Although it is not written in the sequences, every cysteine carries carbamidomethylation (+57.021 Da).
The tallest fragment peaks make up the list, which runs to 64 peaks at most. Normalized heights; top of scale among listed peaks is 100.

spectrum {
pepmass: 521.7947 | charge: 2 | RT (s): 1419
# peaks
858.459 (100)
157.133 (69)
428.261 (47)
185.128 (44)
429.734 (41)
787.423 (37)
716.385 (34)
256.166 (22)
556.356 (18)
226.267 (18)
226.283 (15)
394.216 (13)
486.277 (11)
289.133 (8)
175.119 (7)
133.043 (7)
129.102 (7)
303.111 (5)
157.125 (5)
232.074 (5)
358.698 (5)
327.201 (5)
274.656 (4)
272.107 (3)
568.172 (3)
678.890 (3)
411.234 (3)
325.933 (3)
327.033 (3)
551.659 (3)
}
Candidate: AIAACKPGVR
Conf.: almost certain, 99%
Share of listed intensity explained: 88% | Taxon: Chlamydomonas reinhardtii | Observed mass: 1041.575 Da | Stretches of unproven order: P7-V9
What each peak is: imm. C(cam) at 133.043; a2 at 157.133; y1 at 175.119; b2 at 185.128; internal-AC at 232.074; b3 at 256.166; internal-CK at 289.133; internal-AAC at 303.111; b4 at 327.201; y6^2 at 358.698; y7^2 at 394.216; y4-NH3 at 411.234; y4 at 428.261; y8^2 at 429.734; y9^2 at 486.277; y5 at 556.356; y6 at 716.385; y7 at 787.423; y8 at 858.459

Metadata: The study covers Synechocystis sp. PCC 6803 and Chlamydomonas reinhardtii. The sample: extract: co-immunoprecipitation eluate, in-gel trypsin digest. The proteins were cleaved with trypsin. Fragmented by HCD.